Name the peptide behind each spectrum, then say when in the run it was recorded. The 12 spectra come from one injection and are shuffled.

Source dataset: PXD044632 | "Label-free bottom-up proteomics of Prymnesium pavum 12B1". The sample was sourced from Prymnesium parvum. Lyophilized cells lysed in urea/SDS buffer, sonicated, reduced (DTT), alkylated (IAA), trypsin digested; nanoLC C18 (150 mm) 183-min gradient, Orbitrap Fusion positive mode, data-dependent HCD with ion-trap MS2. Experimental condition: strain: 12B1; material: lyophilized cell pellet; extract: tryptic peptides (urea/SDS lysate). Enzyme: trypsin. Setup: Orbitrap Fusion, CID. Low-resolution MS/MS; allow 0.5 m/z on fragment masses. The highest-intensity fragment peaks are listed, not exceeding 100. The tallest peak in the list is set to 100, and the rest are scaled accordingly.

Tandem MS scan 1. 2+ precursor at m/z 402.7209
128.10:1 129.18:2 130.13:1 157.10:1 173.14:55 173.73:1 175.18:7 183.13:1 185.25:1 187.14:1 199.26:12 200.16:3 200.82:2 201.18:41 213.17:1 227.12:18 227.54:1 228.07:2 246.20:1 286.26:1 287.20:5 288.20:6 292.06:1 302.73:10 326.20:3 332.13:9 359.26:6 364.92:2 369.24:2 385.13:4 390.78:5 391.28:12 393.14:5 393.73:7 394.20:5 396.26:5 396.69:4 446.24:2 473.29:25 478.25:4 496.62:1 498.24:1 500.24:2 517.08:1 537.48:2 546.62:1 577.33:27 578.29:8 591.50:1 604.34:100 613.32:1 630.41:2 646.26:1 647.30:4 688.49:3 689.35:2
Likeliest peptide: SLMNALR
Confidence in the match: 0.99
Peak annotations: y5 (604.34) | a2 (173.14) | b2 (201.18) | y4 (473.29) | y5²⁺ (302.73) | b3 (332.13) | y1 (175.18) | prec-H2O²⁺ (393.73) | y3 (359.26) | y2 (288.20) | b5-NH3 (500.24) | b6 (630.41)
tR = 58.2 min

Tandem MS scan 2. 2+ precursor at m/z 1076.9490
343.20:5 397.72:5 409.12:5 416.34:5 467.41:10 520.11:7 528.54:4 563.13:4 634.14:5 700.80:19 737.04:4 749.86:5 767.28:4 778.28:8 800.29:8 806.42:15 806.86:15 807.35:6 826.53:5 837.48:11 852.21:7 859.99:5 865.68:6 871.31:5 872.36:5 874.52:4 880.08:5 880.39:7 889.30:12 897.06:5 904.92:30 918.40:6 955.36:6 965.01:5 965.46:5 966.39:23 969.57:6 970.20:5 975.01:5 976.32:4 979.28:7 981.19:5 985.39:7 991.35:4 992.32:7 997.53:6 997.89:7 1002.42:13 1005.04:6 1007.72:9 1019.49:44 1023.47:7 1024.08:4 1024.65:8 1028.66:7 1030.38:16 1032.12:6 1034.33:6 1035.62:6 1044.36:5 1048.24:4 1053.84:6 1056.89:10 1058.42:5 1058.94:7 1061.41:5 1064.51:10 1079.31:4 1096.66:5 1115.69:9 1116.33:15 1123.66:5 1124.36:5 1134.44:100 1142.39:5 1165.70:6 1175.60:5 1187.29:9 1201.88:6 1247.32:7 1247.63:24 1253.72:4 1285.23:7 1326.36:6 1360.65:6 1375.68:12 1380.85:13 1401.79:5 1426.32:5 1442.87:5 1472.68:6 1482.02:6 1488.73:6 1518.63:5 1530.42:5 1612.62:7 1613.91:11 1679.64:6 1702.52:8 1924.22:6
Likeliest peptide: DFNQC[Carbamidomethyl]LQLPAC[Carbamidomethyl]GDGTDEGR
Confidence in the match: 0.99
Peak annotations: y11 (1134.44) | b8 (1019.49) | y12 (1247.63) | y9 (966.39) | b9 or y11-H2O (1116.33) | y8 (806.42) | b8-NH3 (1002.42) | b7-NH3 (889.30) | y13 (1375.68) | b10 (1187.29) | b6 (778.28) | y14 (1488.73) | y6 (634.14) | y3-H2O (343.20)
tR = 84.2 min

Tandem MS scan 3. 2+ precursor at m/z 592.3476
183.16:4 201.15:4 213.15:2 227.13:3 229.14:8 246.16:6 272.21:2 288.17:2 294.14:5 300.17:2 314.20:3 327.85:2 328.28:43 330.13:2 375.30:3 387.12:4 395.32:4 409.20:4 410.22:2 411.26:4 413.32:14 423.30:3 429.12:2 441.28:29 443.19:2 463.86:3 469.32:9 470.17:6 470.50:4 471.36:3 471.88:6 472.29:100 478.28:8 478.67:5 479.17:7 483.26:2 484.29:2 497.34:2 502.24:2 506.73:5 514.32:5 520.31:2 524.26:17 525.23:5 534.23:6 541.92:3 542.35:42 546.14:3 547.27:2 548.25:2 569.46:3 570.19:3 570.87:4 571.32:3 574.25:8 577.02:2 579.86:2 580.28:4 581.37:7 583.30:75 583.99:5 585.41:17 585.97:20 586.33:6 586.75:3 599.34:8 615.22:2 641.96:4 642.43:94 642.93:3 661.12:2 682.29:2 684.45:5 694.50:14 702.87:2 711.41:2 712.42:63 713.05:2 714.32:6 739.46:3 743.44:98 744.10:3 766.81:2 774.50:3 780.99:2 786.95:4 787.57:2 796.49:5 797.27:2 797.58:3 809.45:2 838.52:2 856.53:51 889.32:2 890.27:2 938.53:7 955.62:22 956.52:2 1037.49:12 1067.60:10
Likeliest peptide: LDVLTGLPEVK
Confidence in the match: 0.99
Peak annotations: y4 (472.29) | y7 (743.44) | y6 (642.43) | prec-H2O²⁺ (583.30) | b7 (712.42) | y8 (856.53) | b3 (328.28) | b5 (542.35) | b4 (441.28) | y9 (955.62) | y5 (585.41) | b5-H2O (524.26) | a4 (413.32) | b7-H2O (694.50) | b10 (1037.49) | y9-H2O²⁺ (469.32) | b6 (599.34) | b6-H2O (581.37) | y2 (246.16) | b5-H2O+i (525.23) | a5 (514.32) | a7 (684.45) | a2 (201.15) | y3 (375.30) | b4-H2O (423.30) | b8 (809.45) | a3 (300.17) | y9+i (956.52) | y8-H2O (838.52)
tR = 92.2 min

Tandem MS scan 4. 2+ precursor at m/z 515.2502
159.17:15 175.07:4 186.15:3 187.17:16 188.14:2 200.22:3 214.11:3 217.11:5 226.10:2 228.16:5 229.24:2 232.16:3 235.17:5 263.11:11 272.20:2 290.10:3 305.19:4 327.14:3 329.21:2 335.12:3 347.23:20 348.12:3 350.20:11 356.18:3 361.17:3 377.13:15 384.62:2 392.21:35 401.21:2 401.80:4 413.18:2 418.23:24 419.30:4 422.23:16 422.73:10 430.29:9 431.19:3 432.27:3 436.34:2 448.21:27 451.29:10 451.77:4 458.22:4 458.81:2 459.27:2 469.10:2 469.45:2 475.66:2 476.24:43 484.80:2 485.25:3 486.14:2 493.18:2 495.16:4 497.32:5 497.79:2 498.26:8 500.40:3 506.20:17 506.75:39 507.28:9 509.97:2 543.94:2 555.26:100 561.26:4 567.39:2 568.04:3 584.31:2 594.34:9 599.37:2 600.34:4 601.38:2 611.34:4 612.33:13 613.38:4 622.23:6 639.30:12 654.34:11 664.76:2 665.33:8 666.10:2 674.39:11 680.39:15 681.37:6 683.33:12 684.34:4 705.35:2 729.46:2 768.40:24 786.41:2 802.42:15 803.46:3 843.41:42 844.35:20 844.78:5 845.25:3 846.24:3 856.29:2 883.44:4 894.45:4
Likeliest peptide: SVYYVAGDR
Confidence in the match: 0.99
Peak annotations: y7 (843.41) | prec-H2O²⁺ (506.75) | y4 (418.23) | y3 (347.23) | y7+i (844.35) | y7²⁺ (422.23) | b2 (187.17) | y6 (680.39) | a2 (159.17) | b5 (612.33) | b6 (683.33) | b3 (350.20) | b5-H2O (594.34) | b6-H2O (665.33) | y6+i (681.37) | y1 (175.07) | b5+i (613.38) | y4+i (419.30) | b6+i (684.34) | b4-H2O (495.16) | a4 (485.25) | y2 (290.10) | y2-H2O (272.20) | y3-H2O (329.21)
tR = 42.6 min

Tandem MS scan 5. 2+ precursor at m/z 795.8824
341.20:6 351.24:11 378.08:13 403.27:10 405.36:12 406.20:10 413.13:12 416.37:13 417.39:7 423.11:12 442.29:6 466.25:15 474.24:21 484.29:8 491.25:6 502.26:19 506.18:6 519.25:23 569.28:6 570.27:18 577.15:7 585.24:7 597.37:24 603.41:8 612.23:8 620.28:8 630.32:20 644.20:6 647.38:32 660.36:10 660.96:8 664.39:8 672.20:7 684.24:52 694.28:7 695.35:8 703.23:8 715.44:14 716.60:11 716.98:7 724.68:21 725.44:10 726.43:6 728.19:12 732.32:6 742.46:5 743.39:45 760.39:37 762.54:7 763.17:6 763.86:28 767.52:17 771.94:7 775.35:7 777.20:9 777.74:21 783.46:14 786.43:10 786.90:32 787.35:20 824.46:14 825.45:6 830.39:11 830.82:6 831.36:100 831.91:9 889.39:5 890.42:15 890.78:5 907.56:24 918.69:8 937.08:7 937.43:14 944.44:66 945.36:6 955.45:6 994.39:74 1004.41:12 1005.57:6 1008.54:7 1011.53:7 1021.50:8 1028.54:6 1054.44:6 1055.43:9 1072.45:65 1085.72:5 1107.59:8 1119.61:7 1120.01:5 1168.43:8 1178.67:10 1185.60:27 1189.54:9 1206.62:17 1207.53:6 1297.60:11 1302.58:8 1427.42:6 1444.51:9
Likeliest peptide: PSLDAIGIEDNDGFK
Confidence in the match: 0.99
Peak annotations: y9 (994.39) | y12²⁺ (647.38) | prec-H2O²⁺ (786.90) | b6 (597.37) | b8 (767.52) | y4 or b5-H2O (466.25) | y7 (824.46) | y8 (937.43) | b4 (413.13) | b13 (1297.60) | y3 (351.24) | y11 (1178.67) | b14 (1444.51) | y6 (695.35) | b5 (484.29) | b10 (1011.53) | y7+i (825.45) | a6 (569.28)
tR = 89.0 min

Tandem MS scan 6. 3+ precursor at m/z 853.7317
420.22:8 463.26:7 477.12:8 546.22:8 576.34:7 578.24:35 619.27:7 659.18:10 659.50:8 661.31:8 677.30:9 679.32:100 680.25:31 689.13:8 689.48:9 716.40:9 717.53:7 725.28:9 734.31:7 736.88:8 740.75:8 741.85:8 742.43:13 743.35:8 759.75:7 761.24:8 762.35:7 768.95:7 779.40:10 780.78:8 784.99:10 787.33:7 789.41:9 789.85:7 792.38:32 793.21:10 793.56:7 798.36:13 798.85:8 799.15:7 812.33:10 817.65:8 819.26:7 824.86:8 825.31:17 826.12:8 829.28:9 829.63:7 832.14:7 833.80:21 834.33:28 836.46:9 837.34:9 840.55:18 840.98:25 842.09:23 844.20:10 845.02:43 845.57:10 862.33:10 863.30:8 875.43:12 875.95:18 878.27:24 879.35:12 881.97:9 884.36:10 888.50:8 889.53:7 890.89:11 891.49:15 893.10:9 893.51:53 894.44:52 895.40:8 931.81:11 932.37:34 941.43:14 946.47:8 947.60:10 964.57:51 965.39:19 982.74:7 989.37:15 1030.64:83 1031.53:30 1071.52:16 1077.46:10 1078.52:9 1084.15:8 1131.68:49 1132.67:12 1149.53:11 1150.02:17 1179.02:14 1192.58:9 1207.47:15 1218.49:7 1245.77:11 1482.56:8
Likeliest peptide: TC[Carbamidomethyl]DSTTLTPDKFDIATITC[Carbamidomethyl]VDGK
Confidence in the match: 0.99
Peak annotations: y6 (679.32) | y8 (893.51) | y9 (964.57) | y5 (578.24) | y7 (792.38) | y6+i (680.25) | b15²⁺ (833.80) | y9+i (965.39) | y15²⁺ (840.55) | y21²⁺ (1150.02) | b19²⁺ (1071.52) | b17²⁺ (941.43) | b21²⁺ (1179.02) | b14²⁺ (798.36) | y8-H2O or b16-H2O²⁺ (875.43) | y16²⁺ (890.89) | y17²⁺ (947.60) | b7 (779.40) | b16²⁺ (884.36) | b8-H2O (862.33) | y7+i (793.21) | y10 (1077.46) | b14-H2O²⁺ (789.41) | y11 (1192.58) | b15-H2O²⁺ (824.86) | b13 (1482.56) | y9-H2O (946.47) | y13²⁺ (734.31)
tR = 94.8 min

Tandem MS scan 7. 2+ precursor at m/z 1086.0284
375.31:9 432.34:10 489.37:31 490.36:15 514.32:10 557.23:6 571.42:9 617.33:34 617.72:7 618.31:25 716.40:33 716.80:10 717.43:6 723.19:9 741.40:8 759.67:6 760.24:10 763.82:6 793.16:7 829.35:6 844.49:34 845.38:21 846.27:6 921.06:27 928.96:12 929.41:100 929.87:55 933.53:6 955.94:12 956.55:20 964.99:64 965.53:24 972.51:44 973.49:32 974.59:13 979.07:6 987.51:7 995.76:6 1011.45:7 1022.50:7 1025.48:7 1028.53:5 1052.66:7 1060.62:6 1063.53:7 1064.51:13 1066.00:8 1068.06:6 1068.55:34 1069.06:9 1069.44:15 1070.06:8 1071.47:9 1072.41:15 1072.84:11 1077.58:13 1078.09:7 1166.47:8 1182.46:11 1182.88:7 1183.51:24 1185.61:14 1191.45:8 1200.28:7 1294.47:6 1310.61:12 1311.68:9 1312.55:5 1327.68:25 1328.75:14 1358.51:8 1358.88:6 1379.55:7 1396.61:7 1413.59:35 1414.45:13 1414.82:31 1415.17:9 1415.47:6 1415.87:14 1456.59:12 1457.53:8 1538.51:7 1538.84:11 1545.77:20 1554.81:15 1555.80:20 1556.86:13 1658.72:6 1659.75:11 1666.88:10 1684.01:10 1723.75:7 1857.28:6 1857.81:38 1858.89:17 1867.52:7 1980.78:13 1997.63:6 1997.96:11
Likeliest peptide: GSVAPTNMGGNNVQQVQGGSLR
Confidence in the match: 0.99
Peak annotations: y18²⁺ (929.41) | y9 (972.51) | y14 (1413.59) | y8 (844.49) | y6 (617.33) | y7 (716.40) | y9+i (973.49) | y5 (489.37) | b14 (1327.68) | y8+i (845.38) | b16 (1554.81) | y11 (1185.61) | b14+i (1328.75) | y14+i (1414.45) | b14-NH3 (1310.61) | b13-NH3 (1182.46) | y4 (432.34) | y10 (1071.47) | y3 (375.31) | b14-NH3+i (1311.68) | b8-NH3 (741.40) | y14-NH3 (1396.61) | y16 (1658.72)
tR = 61.2 min

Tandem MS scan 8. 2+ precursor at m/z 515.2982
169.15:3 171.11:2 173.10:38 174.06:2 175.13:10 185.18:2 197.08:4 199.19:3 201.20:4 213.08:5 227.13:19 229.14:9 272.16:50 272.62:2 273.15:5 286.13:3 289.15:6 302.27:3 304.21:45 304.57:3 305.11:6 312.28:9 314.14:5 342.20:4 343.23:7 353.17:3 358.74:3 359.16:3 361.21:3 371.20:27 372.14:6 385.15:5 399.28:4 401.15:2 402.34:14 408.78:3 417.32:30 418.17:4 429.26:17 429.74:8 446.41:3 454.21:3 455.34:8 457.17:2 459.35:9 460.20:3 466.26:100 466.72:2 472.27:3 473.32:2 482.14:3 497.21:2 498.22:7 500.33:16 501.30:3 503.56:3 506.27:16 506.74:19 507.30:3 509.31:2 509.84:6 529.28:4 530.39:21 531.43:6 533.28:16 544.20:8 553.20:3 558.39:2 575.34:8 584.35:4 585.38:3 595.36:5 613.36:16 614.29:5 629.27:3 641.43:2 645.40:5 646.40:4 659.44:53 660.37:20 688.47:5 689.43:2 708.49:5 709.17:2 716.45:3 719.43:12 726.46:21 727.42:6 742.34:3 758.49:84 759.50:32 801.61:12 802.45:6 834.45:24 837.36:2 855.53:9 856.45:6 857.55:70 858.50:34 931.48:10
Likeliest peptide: TAVVELLER
Confidence in the match: 0.99
Peak annotations: y6 (758.49) | y7 (857.55) | y5 (659.44) | b3 (272.16) | y2 (304.21) | b2 (173.10) | y7+i (858.50) | y6+i (759.50) | y3 (417.32) | b4 (371.20) | b7 (726.46) | y4 (530.39) | y5+i (660.37) | y7²⁺ (429.26) | b5 (500.33) | prec-H2O²⁺ (506.27) | b6 (613.36) | y1 (175.13) | b8 (855.53) | b7+i (727.42) | y4+i (531.43) | b4+i (372.14) | b6-H2O (595.36) | b6+i (614.29) | b7-H2O (708.49) | y3-H2O (399.28) | y3+i (418.17) | b4-H2O (353.17) | b5+i (501.30) | y5-H2O (641.43)
tR = 79.4 min

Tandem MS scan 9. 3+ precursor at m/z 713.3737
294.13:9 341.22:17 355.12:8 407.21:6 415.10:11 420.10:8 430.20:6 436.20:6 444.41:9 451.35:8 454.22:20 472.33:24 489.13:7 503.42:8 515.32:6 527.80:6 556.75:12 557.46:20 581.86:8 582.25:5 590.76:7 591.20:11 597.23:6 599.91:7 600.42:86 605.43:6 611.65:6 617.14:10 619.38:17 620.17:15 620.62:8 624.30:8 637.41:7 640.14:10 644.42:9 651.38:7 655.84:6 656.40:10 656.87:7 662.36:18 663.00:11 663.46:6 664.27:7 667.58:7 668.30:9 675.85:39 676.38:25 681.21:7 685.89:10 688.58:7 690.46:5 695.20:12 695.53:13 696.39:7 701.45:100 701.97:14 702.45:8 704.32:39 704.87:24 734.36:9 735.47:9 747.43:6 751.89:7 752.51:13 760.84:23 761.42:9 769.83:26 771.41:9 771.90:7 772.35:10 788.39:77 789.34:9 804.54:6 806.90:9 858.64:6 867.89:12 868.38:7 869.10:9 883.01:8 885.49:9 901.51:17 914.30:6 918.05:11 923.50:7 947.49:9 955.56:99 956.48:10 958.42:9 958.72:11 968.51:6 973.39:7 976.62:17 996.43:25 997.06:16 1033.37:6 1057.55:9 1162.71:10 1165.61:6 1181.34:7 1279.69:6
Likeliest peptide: EHTDLPLAVGFGISTPEQVK
Confidence in the match: 0.99
Peak annotations: y6 (701.45) | y5 (600.42) | y7 (788.39) | b13²⁺ (675.85) | y8 (901.51) | b9 (976.62) | b12²⁺ (619.38) | b11²⁺ (591.20) | y9 (958.72) | y11 (1162.71) | y7-NH3 (771.41) | y7+i (789.34) | y4 (503.42) | y11²⁺ or b11-H2O²⁺ (581.86) | y8²⁺ (451.35) | b17²⁺ (883.01) | y15²⁺ (771.90)
tR = 96.4 min

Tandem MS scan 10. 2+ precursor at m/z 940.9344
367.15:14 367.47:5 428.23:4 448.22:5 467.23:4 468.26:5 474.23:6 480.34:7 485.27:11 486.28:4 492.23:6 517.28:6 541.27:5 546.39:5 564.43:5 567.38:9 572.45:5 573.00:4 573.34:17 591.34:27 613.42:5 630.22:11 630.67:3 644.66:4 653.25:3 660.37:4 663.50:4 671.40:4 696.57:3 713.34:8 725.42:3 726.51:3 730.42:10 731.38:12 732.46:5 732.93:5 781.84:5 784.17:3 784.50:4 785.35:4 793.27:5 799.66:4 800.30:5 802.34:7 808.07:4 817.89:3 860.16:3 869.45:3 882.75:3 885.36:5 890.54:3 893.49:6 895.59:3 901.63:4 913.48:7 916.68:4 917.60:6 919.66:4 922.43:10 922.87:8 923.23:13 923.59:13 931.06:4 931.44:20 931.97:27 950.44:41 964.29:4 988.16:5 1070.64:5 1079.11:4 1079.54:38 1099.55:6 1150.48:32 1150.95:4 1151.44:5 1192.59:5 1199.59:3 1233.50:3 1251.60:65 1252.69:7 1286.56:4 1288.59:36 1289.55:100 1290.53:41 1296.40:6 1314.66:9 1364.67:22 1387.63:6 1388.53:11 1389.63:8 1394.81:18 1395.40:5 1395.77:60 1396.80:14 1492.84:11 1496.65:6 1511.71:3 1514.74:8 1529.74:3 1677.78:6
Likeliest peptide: MDAAQLTAEGYYSIYGK
Confidence in the match: 0.99
Peak annotations: y11 (1251.60) | y8 (950.44) | y9 (1079.54) | y10 (1150.48) | prec-H2O²⁺ (931.97) | y12 (1364.67) | b9 (931.44) | y3 (367.15) | b7 (731.38) | b6 (630.22) | y13 (1492.84) | y6 (730.42) | y5 (567.38) | b12 (1314.66) | b14 (1514.74) | b8 (802.34) | b9-H2O (913.48) | y4 (480.34) | y11+i (1252.69) | b15 (1677.78) | y7 (893.49) | b5 (517.28) | b14-H2O (1496.65) | b6-NH3 (613.42) | b7+i (732.46) | a12 (1286.56) | y15²⁺ (817.89) | y11-H2O (1233.50)
tR = 101.1 min

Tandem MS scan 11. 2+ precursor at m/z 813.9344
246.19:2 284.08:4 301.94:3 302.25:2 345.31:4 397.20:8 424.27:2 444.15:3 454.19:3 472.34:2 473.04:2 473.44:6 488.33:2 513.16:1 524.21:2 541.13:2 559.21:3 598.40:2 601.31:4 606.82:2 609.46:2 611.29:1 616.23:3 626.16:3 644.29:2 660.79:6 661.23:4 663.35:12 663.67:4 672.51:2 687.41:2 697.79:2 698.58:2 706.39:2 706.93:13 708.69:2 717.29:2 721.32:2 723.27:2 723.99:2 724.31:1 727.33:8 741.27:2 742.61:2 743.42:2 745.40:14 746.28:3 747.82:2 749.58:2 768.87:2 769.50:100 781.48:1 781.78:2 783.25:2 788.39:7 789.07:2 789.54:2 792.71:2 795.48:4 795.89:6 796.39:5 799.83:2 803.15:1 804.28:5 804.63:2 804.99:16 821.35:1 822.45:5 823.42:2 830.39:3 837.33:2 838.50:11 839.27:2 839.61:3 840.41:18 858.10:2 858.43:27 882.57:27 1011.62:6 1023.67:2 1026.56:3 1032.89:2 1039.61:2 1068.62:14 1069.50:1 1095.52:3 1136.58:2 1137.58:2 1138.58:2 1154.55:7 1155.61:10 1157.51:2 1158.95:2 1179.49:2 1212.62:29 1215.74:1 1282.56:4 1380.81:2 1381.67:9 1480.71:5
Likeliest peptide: DVSIGSGELPAQGAVVK
Confidence in the match: 0.99
Peak annotations: y8 (769.50) | y13 (1212.62) | y9 (882.57) | b9 (858.43) | b9-H2O (840.41) | prec-H2O²⁺ (804.99) | b8 (745.40) | y11 (1068.62) | y15²⁺ (706.93) | y14²⁺ (663.35) | y12 (1155.61) | b15 (1381.67) | b8-H2O (727.33) | b4-H2O (397.20) | b12 (1154.55) | y10 (1011.62) | y5 (473.44) | b16 (1480.71) | y6 (601.31) | b3-H2O (284.08) | b14 (1282.56) | y3 (345.31) | b6 (559.21) | b11 (1026.56) | b7 (616.23) | b5-H2O (454.19) | b8+i (746.28) | b3 (302.25) | b5 (472.34) | y7 (672.51) | b7-H2O (598.40) | y13²⁺ (606.82) | y11+i (1069.50)
tR = 77.6 min

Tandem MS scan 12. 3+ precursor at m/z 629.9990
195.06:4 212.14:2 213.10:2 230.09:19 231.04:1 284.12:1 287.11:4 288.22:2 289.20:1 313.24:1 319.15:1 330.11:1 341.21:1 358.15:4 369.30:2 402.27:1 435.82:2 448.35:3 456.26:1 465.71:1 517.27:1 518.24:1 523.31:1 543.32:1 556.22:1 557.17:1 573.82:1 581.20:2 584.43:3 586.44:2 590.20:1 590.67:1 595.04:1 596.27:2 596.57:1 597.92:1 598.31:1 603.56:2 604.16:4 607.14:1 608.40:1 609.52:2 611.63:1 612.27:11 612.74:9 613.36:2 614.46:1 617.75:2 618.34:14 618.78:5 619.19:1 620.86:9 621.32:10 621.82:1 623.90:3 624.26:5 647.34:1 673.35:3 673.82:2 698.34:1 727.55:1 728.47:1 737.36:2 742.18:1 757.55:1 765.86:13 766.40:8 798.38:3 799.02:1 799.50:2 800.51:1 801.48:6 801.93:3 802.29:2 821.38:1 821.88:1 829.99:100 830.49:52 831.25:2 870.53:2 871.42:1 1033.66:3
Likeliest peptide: TQGAGQAQLYATHISTIK
Confidence in the match: 0.99
Peak annotations: y16²⁺ (829.99) | b2 (230.09) | y14²⁺ (765.86) | y15²⁺ (801.48) | b3 (287.11) | b4 (358.15) | y9 (1033.66) | y4 (448.35) | y12²⁺ (673.35) | y13²⁺ (737.36) | b2-NH3 (213.10) | y8 (870.53) | b2-H2O (212.14) | y8+i (871.42)
tR = 63.4 min